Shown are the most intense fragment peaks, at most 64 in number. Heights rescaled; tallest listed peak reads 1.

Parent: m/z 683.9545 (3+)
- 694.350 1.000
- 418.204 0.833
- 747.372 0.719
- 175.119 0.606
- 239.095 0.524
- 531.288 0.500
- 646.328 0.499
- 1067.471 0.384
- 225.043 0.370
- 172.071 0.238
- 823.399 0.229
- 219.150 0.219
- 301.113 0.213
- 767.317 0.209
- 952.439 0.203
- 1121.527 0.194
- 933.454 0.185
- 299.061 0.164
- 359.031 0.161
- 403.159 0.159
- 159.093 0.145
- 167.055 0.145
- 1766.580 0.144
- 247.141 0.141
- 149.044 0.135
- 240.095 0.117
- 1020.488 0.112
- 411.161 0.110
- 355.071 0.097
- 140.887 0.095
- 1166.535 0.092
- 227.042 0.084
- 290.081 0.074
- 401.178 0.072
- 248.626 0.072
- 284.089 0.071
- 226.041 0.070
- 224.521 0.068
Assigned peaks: y1 +R at 175.119; y3 +QD at 418.204; y4 +I at 531.288; y5 +Y at 694.350; y6 +E at 823.399; y7 +E at 952.439; y8 +D at 1067.471; y9 +V at 1166.535; b2 +GN at 172.071; b3 +E at 301.113; y3-NH3 at 401.178; b3-NH3 at 284.089; int(C[Carbamidomethyl]E) at 290.081
Possible peptides:
1. GNEFFC[Carbamidomethyl]EVDEEYIQDR	0.99
PTMs: carbamidomethylation on C6
Chemical formula: C88H124N22O33S
Precursor mass error: -0.3 ppm
Share of listed intensity explained: 48%
Bonds covered: 10 of 15
Protein: Casein kinase II subunit beta (kin-10, P28548)
Organism: Caenorhabditis elegans
Measured neutral mass: 2048.842 Da
Order taken from the database: G1-N2, F4-E7, Q14-D15

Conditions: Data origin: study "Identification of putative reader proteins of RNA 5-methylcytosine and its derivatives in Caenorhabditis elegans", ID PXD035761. organism=Caenorhabditis elegans. Sample details: material: whole worm lysate, RNA bait pulldown; time: gravid adult; medium: NGM plates with E. coli HB101. The protease here was trypsin. These spectra were measured on Q Exactive. Peaks come from MaxQuant's processed lists, in which most multiply charged fragments are given as 1+.